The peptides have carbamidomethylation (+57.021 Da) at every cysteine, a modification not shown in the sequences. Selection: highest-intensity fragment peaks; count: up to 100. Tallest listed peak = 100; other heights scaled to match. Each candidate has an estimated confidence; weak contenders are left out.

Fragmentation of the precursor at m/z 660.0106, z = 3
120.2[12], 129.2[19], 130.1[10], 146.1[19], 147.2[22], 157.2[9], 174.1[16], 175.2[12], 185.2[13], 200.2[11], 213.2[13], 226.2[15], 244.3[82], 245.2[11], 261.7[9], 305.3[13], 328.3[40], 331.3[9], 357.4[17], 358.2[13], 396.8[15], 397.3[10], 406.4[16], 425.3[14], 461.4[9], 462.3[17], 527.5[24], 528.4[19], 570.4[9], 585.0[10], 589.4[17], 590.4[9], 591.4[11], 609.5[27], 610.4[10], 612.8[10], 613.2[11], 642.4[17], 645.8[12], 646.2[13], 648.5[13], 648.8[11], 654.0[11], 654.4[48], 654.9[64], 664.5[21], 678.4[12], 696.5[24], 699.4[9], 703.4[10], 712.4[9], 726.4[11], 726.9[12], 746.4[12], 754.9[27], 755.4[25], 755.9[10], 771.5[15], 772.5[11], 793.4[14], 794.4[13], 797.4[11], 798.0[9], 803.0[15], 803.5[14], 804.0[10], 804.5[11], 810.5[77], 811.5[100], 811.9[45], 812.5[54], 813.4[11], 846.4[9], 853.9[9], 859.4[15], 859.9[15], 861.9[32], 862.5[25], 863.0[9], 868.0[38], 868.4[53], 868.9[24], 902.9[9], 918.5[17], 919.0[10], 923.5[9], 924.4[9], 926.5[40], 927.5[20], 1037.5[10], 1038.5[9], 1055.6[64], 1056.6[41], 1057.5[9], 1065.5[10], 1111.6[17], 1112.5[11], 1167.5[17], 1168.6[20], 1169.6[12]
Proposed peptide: (+43.01)-RGAPPSSNIEDFHGLLPK
Reliability: very likely, 85%
Other contenders: none
Molecular formula: C87H136N26O27
Precursor error: +1.6 ppm
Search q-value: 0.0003
Taxon: Homo sapiens
Residues the ladder does not order: none
What each peak is: {"imm. F": 120.2, "y1-H2O or b2²⁺": 129.2, "y1": 147.2, "b1": 200.2, "b4²⁺": 213.2, "y2-H2O": 226.2, "y2": 244.3, "b5²⁺": 261.7, "b6²⁺": 305.3, "b3": 328.3, "y3": 357.4, "b4": 425.3, "b9²⁺": 462.3, "y5": 527.5, "b6-H2O": 591.4, "b6": 609.5, "b6 13C": 610.4, "precursor-H2O³⁺": 654.4, "y6": 664.5, "b7-H2O": 678.4, "b7": 696.5, "b13²⁺": 726.4, "b14²⁺": 754.9, "b8": 810.5, "y7 or b15²⁺": 811.5, "y16²⁺": 861.9, "b16²⁺": 868.0, "b9": 923.5, "y8": 926.5, "y8 13C": 927.5, "y9": 1055.6, "y9 13C": 1056.6, "b11": 1167.5, "y10": 1168.6, "y10 13C": 1169.6}

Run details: The specimen is from Homo sapiens. The sample was digested using trypsin. Fragmentation by HCD; spectra measured on Orbitrap Fusion Lumos. Fragment tolerance: 0.5 m/z.